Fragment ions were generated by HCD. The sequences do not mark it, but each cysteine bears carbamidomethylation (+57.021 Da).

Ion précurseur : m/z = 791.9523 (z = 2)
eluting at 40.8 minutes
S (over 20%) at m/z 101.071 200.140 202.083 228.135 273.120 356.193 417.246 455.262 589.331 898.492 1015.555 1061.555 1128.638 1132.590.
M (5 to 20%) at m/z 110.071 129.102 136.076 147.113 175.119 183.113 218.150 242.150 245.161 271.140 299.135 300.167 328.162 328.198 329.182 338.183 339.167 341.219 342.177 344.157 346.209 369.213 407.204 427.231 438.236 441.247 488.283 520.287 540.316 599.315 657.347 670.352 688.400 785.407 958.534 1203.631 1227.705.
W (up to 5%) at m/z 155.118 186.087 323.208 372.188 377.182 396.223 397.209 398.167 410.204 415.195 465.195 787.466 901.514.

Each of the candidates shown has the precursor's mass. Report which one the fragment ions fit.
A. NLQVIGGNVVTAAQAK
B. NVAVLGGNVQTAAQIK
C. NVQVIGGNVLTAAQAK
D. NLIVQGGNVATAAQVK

Answer: A, NLQVIGGNVVTAAQAK. Count the b and y ions that match: 16 for A, 1 for B, 8 for C and 8 for D.

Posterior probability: 99%
Fragment annotation:
101.071 → Imm-Q
129.102 → y1-18
147.113 → y1
200.140 → a2
218.150 → y2
228.135 → b2
242.150 → LQ internal
271.140 → GNV internal
328.162 → GGNV internal
328.198 → a3
329.182 → y3-17
338.183 → b3-18
339.167 → b3-17
341.219 → LQV internal
342.177 → IGGN internal
346.209 → y3
356.193 → b3
372.188 → TAAQ internal
417.246 → y4
438.236 → b4-17
455.262 → b4
488.283 → y5
589.331 → y6
688.400 → y7
787.466 → y8
901.514 → y9
958.534 → y10
1015.555 → y11
1128.638 → y12
1227.705 → y13